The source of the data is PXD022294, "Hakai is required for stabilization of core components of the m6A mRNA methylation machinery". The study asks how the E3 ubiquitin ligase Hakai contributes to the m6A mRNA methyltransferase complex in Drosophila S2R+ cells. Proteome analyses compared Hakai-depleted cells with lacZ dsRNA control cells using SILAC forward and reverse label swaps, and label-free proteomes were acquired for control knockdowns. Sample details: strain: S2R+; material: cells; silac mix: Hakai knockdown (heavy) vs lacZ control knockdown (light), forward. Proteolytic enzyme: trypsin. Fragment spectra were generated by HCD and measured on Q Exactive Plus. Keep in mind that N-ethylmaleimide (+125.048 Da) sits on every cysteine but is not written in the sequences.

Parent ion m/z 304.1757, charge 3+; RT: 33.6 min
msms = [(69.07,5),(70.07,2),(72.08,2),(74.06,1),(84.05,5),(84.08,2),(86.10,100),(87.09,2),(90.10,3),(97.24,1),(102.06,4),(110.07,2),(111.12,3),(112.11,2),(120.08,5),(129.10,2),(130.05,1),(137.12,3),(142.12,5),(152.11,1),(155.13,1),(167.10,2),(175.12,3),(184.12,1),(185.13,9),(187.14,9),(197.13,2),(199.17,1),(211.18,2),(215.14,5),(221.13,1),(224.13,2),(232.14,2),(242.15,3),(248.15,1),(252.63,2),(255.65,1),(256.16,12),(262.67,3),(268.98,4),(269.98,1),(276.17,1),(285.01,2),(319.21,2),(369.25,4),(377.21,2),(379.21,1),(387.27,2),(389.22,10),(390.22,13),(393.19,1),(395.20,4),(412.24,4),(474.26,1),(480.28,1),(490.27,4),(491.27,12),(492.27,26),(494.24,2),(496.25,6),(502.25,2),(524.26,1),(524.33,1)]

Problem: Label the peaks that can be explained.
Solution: 175.12: y1 +R, 387.27: y3 +LV, 524.33: y4 +H, 262.67: y4++, 319.21: y5++ +L, 412.24: y7++ +GE, 72.08: imm(V), 84.05: imm(E-H2O), 86.10: imm(L/I), 102.06: imm(E), 110.07: imm(H)

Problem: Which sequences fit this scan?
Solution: SGELHLVR
ID confidence: high, 98%

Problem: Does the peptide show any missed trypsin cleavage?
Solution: The peptide contains none.

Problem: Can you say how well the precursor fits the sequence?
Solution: With a calculated m/z of 304.1750, the error comes to +2.3 ppm.

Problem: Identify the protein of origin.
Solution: LD15323p (Snx17, Q9VL28), residues 182 to 189.